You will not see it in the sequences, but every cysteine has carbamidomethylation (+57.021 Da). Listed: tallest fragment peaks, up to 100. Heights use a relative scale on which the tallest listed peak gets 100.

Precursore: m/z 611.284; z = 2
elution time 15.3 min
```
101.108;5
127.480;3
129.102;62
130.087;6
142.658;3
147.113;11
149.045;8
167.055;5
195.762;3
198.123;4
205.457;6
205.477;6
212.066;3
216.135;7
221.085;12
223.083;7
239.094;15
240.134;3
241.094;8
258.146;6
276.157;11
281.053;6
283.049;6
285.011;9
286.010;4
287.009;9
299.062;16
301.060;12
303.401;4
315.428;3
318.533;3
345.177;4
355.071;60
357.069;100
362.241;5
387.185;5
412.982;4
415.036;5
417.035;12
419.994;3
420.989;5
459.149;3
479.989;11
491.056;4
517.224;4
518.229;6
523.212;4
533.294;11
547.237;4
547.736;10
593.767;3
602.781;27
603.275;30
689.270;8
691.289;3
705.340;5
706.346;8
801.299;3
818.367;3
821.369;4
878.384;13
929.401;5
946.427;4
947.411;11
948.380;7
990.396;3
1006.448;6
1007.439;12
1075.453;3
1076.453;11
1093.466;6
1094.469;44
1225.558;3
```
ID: KSEGDGDKEEK, 99%
Modifications: none | Explained intensity: 29% | Bonds covered: 7 of 10 | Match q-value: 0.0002 | Measured neutral mass: 1220.553 Da | Stretches of unproven order: G4-D5, G6-D7, K8-E9
Identified fragments:
147.113: y1
276.157: y2
533.294: y4
705.340: y6
1006.448: y9
1093.466: y10
547.237: y10(2+)
216.135: b2
345.177: b3
517.224: b5
689.270: b7
946.427: b9
1075.453: b10
129.102: y1-H2O
130.087: y1-NH3
258.146: y2-H2O
387.185: y3-H2O
1076.453: y10-NH3
198.123: b2-H2O
929.401: b9-NH3
101.108: a1
602.781: p-NH3(2+)

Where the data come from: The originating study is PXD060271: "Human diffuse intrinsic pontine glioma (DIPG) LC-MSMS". The sample originates from Homo sapiens. The study examines how H3.3K27M oncohistones drive CREB5/ID1 expression to sustain stem-like states in diffuse intrinsic pontine glioma (DIPG) cells, and how CREB5 works with the chromatin remodeler BRG1. This dataset is an anti-Flag immunoprecipitation mass spectrometry experiment in DIPG cells, comparing a Flag-tagged bait with an empty vector control. Digestion protease: trypsin. Spectra were recorded on Q Exactive HF using HCD fragmentation.